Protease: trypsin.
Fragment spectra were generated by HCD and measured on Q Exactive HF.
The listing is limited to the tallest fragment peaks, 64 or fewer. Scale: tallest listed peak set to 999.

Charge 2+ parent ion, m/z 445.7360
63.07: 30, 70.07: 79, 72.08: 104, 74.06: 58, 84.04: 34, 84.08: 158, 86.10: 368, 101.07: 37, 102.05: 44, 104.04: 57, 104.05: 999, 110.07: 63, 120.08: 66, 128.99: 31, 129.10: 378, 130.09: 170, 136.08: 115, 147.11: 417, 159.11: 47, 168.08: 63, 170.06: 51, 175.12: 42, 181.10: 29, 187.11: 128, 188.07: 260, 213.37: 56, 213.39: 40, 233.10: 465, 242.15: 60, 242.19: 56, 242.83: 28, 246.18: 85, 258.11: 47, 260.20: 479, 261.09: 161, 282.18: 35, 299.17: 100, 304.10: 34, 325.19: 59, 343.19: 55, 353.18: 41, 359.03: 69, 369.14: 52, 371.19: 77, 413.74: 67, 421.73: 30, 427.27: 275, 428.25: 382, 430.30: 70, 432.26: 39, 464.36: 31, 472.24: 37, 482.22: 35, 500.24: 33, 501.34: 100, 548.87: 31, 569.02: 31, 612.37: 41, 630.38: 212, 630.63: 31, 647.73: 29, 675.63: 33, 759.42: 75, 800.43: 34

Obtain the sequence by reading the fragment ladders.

The precursor sits at m/z 445.7360 with charge 2+, so the neutral mass is 889.457 Da.

y series, read from the C-terminus, starting from water plus a proton (19.018):
y1 147.11: +128.09 = K
y2 260.20: +113.09 = L/I
y4 430.30: +170.10 = perhaps A + V, or G + L/I (order unknown)
y5 501.34: +71.04 = A
y6 630.38: +129.04 = E
y7 759.42: +129.04 = E
From: last y ion; to: whole peptide (MH+); difference: 131.04 = M

That gives MEEA[170.10 Da]LK; these steps do not settle the rest. L stands for leucine or isoleucine, which have the same mass.

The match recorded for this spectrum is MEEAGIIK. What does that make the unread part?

- GI: calculated 170.106, observed 170.10
Peptide mass: 889.458 Da (calculated).

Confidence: 0.99
Peak identities: {"84.04": "Imm-E-H2O", "84.08": "Imm-K-NH3", "86.10": "Imm-L/I", "102.05": "Imm-E", "104.05": "Imm-M", "129.10": "y1-H2O+", "130.09": "y1-NH3+", "147.11": "y1+", "233.10": "a2+", "242.15": "internal-AGI", "242.19": "y2-H2O+", "258.11": "internal-EAG", "260.20": "y2+", "261.09": "b2+", "371.19": "internal-EAGI", "430.30": "y4+", "501.34": "y5+", "612.37": "y6-H2O+", "630.38": "y6+", "759.42": "y7+"}